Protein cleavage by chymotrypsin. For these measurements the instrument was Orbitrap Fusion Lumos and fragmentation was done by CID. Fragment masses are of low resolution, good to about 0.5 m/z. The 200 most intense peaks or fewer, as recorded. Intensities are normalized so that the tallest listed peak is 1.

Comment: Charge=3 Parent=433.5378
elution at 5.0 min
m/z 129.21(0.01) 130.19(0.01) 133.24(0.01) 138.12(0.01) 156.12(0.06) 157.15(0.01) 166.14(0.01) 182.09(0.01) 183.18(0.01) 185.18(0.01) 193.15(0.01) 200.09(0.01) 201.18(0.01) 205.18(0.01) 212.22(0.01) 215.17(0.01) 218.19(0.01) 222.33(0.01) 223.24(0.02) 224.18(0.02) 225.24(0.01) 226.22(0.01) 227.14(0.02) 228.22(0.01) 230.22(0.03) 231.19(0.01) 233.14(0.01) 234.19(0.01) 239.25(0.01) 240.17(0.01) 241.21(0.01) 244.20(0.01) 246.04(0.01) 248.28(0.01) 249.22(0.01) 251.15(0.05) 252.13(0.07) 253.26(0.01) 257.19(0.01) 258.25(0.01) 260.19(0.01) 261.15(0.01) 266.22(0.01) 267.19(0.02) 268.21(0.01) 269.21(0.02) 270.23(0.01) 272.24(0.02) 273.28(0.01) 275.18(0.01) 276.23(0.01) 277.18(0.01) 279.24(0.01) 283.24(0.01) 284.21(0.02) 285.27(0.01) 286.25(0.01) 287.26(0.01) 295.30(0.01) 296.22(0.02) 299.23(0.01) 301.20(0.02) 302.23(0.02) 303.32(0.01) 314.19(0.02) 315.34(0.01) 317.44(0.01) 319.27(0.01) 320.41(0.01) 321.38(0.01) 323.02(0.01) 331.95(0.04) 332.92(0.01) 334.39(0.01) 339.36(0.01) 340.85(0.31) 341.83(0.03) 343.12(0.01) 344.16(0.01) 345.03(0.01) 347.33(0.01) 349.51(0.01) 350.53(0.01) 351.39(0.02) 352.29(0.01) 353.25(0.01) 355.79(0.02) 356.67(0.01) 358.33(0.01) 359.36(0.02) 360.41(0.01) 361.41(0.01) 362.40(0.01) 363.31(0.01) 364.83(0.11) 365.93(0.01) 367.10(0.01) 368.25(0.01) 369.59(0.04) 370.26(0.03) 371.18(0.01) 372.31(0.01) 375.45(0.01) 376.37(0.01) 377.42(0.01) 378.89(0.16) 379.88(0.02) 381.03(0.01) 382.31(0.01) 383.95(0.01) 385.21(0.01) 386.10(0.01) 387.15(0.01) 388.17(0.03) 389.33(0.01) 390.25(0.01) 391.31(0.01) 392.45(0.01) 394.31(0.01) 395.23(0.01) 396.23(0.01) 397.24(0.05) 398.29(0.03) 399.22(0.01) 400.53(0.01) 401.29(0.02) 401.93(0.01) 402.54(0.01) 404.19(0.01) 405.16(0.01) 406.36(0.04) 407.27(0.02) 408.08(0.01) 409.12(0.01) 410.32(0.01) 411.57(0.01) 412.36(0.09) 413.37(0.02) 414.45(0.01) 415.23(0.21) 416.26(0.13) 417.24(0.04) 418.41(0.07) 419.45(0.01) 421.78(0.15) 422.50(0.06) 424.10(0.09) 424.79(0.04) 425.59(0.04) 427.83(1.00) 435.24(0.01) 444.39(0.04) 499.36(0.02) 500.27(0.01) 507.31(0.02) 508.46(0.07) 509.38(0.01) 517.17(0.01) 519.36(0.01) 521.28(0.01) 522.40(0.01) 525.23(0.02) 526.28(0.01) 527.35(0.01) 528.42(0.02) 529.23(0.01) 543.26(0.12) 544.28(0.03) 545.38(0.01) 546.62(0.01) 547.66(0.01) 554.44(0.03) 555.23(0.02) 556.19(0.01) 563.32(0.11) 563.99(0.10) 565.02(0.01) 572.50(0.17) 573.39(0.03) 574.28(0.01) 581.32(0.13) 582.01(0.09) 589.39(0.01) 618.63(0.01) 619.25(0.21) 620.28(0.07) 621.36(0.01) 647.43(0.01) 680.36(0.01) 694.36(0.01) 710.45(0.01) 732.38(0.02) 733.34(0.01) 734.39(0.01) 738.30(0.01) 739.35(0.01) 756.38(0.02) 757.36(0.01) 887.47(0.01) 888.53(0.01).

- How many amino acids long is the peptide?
  10 amino acid residues.

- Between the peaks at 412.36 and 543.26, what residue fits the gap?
  Between the peaks lies a gap of 130.90, matching methionine (M), for which the residue mass is 131.04.

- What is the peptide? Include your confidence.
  {"SRYPDHMKQH": 0.99}

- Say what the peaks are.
  156.12: y1 | 340.85: y5++ | 378.89: b6++ | 412.36: y3 | 413.37: y3 13C | 427.83: precursor-H2O+++ | 444.39: b7++ | 508.46: b8++ | 543.26: y4 | 544.28: y4 13C | 563.32: b9-H2O++ | 572.50: b9++ | 619.25: b5 | 620.28: b5 13C